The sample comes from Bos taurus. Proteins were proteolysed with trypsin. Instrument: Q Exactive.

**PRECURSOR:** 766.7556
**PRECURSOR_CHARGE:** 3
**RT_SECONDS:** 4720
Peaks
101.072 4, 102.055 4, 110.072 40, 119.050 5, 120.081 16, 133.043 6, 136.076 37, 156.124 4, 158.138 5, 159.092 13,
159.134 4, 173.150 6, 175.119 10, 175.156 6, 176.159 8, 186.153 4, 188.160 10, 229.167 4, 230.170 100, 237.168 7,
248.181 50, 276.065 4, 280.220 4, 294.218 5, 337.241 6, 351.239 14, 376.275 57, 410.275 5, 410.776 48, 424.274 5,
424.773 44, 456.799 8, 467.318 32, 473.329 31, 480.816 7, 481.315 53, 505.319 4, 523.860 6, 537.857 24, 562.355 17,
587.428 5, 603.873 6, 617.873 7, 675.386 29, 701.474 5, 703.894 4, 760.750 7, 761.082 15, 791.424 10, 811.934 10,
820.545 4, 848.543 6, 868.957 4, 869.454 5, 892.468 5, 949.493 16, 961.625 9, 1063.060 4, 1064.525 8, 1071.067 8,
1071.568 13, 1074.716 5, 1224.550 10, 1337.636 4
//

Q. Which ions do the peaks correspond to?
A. y1 (376.28), y2 (562.36), y4 (791.42), y5 (892.47), y6 (949.49), y7 (1064.53), y8 (1224.55), y9 (1337.64), b1 (587.43), b1(2+) (294.22), b2 (701.47), b2(2+) (351.24), b3 (848.54), b3(2+) (424.77), b4 (961.63), b4(2+) (481.32), b5 (1074.72), b5(2+) (537.86), b6(2+) (617.87), b7(2+) (675.39), b8(2+) (703.89), b10(2+) (811.93), b11(2+) (868.96), a3 (820.55), p-H2O(3+) (760.75), p-NH3(3+) (761.08), internal C(cam)D (276.07), immonium F (120.08), immonium C(cam) (133.04), immonium W (159.09), intact tag (230.17), b11(2+) iso1 (869.45)

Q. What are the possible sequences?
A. {"(tmt)-K(tmt)NFLIC(cam)DGTDNWK(tmt)": "high, 99%"}

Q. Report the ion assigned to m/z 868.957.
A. The signal at m/z 868.957 corresponds to b11(2+), namely the first 11 residues (KNFLICDGTDN), charge 2+.

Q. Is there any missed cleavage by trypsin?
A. 1 found, after K1.

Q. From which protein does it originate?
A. C4b-binding protein alpha chain (C4BPA, Q28065), residues 90 to 102.